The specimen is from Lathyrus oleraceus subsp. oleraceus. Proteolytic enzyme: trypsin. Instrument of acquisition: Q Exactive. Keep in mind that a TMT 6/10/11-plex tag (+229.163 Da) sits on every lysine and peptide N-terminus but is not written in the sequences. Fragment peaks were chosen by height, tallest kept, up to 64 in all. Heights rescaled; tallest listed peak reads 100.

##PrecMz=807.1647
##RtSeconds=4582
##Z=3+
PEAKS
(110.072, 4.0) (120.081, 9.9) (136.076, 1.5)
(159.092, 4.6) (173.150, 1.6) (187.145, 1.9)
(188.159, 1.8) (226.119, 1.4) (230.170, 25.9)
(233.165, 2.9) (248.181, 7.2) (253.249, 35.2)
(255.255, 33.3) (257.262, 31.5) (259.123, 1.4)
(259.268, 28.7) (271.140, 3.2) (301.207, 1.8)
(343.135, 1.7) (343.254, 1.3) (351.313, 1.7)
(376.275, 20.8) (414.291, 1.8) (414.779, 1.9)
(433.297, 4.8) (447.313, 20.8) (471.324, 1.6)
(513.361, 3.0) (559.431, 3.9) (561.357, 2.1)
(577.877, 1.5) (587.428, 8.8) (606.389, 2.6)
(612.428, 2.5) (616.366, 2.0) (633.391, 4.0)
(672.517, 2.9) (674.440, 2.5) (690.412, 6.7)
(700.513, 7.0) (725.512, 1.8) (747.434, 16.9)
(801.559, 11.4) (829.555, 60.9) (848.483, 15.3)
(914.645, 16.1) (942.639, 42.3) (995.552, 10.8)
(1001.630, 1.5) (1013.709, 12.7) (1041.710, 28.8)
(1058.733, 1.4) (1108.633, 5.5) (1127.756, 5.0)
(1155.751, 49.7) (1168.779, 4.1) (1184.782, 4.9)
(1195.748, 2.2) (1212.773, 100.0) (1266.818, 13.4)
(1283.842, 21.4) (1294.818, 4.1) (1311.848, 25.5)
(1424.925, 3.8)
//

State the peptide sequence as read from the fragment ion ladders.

Taking the precursor at m/z 807.1647 with its charge of 3+, we get a neutral mass of 2418.472 Da.

y series | from C-terminus | start H2O + H+ (19.018):
y1 376.275: +357.257 = K(+229.16)
y2 447.313: +71.038 = A
y3 633.391: +186.078 = W
y4 690.412: +57.021 = G
y5 747.434: +57.022 = G
y6 848.483: +101.049 = T
y7 995.552: +147.069 = F
y8 1108.633: +113.081 = L/I
MH+ exceeds the last y ion by 1310.85, corresponding to a gap (residues unknown)

The b ions, taken from the N-terminus, build up from a proton (1.007):
b1 587.428: +586.421 = K(+229.16) with the terminal +229.16
b2 700.513: +113.085 = L/I
b3 829.555: +129.042 = E
b4 942.639: +113.084 = L/I
b5 1041.710: +99.071 = V
b6 1155.751: +114.041 = N
b7 1212.773: +57.022 = G
b8 1311.848: +99.075 = V
b9 1424.925: +113.077 = L/I

The matching peptide is KLELVNGVLFTGGWAK; 2418.461 Da is its calculated mass. Caveat: nothing in these steps tells L from I.

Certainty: 99%
Peak annotations:
m/z 1212.773: b(7)
m/z 829.555: b(3)
m/z 1155.751: b(6)
m/z 942.639: b(4)
m/z 1041.710: b(5)
m/z 230.170: whole tag
m/z 1311.848: b(8)
m/z 1283.842: a(8)
m/z 447.313: y(2)
m/z 376.275: y(1)
m/z 747.434: y(5)
m/z 914.645: a(4)
m/z 848.483: y(6)
m/z 1013.709: a(5)
m/z 801.559: a(3)
m/z 995.552: y(7)
m/z 120.081: imm. F
m/z 587.428: b(1)
m/z 700.513: b(2)
m/z 690.412: y(4)
m/z 1108.633: y(8)
m/z 1127.756: a(6)
m/z 1184.782: a(7)
m/z 159.092: imm. W
m/z 1294.818: b(8)-17
m/z 633.391: y(3)
m/z 559.431: a(1)
m/z 1424.925: b(9)
m/z 271.140: int. VNG
m/z 672.517: a(2)
m/z 1195.748: b(7)-17
m/z 616.366: y(3)-17